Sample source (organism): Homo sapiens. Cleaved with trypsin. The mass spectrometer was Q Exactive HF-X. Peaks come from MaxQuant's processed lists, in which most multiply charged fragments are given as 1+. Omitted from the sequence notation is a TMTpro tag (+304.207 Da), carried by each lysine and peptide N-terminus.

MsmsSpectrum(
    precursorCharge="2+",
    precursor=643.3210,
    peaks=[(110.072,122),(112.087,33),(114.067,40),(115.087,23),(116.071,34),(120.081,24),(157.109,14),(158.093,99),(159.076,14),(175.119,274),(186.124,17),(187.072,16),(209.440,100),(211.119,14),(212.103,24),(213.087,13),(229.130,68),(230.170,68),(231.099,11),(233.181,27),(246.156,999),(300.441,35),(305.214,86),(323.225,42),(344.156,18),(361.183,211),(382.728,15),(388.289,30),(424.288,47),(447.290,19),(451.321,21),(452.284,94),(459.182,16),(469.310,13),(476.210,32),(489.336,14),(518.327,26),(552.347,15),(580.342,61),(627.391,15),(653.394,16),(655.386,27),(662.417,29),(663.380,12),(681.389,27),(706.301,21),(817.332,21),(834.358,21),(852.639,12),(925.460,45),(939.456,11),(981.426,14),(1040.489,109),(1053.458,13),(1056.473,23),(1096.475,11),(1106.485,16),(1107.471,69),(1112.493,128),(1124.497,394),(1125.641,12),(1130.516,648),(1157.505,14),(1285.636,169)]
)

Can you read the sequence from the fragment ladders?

Precursor (2+) at m/z 643.3210: neutral mass 1284.627 Da.

Reading the y ions from the C-terminus, with water plus a proton (19.018) as the start:
y1 175.119: +156.101 = R
y2 246.156: +71.037 = A
y3 361.183: +115.027 = D
y4 476.210: +115.027 = D
y6 706.301: +230.091 = a gap that may be E + T, or M + V (this step gives no order)
y7 834.358: +128.057 = Q
Difference between MH+ and the last y ion: 451.28 = F with the terminal +304.21

b fragments, read from the N-terminus, starting with one proton (1.007):
b1 452.284: +451.277 = F with the terminal +304.21
b2 580.342: +128.058 = Q
b3 681.389: +101.047 = T
b5 925.460: +244.071 = a gap that may be D + E, or M(+15.99) + P (this step gives no order)
b6 1040.489: +115.029 = D
Final b -> MH+ less water: 227.14 = a gap that may be A + R, or L/I + N, or Q + V (this step gives no order)

Between the cleavages of b 681.389 and y 476.210, by the precursor mass: 129.04 = E

It matches FQTEDDAR, which is 1284.627 Da by calculation.

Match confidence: 99%
Peak assignments: 112.09 imm(R-NH3) | 120.08 imm(F) | 157.11 y1-H2O | 158.09 y1-NH3 | 159.08 DA-CO internal | 175.12 y1 | 187.07 DA internal | 213.09 TE-H2O internal | 229.13 y2-NH3 | 231.10 TE internal | 246.16 y2 | 305.21 intact tag | 344.16 y3-NH3 | 361.18 y3 | 424.29 a1 | 452.28 b1 | 459.18 y4-NH3 | 476.21 y4 | 552.35 a2 | 580.34 b2 | 653.39 a3 | 663.38 b3-H2O | 681.39 b3 | 706.30 y6 | 817.33 y7-NH3 | 834.36 y7 | 925.46 b5 | 1040.49 b6 | 1285.64 parent